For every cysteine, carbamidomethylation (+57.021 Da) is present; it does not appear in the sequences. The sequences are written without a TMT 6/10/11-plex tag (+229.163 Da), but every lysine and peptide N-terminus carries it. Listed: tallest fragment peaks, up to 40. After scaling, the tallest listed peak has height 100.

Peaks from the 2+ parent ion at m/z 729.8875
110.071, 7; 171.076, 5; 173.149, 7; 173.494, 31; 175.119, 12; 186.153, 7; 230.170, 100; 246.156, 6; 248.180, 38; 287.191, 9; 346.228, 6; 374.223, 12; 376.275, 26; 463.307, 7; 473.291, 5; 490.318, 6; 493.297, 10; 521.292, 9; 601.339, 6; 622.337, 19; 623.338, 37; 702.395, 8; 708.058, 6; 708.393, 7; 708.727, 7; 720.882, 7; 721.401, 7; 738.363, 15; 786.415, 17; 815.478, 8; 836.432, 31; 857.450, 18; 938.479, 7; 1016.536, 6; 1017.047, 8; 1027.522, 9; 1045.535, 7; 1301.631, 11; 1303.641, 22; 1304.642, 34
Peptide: GSFTVDCSK (99%)
Elemental formula: C57[13C]8H105N13[15N]2O20S
Matched intensity: 50%
Cleavages seen: 8 of 8
Source protein: Filamin A, alpha (FLNA, A0A0B8RSX6)
Protein positions: 2568-2576
Species: Sus scrofa
Precursor neutral mass: 1457.760 Da
Peak labels:
  230.170 intact tag
  287.191 b1
  346.228 a2
  374.223 b2
  376.275 y1
  463.307 y2
  493.297 a3
  521.292 b3
  622.337 b4
  623.338 y3
  720.882 p-H2O++
  721.401 b5
  738.363 y4
  836.432 b6
  938.479 y6

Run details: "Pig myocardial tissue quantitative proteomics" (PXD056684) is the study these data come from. The analysed material came from Sus scrofa domesticus. Recorded for this sample: strain: Large White; material: myocardial tissue. Proteins were proteolysed with trypsin. The spectra come from Orbitrap Fusion, and fragmentation was by HCD.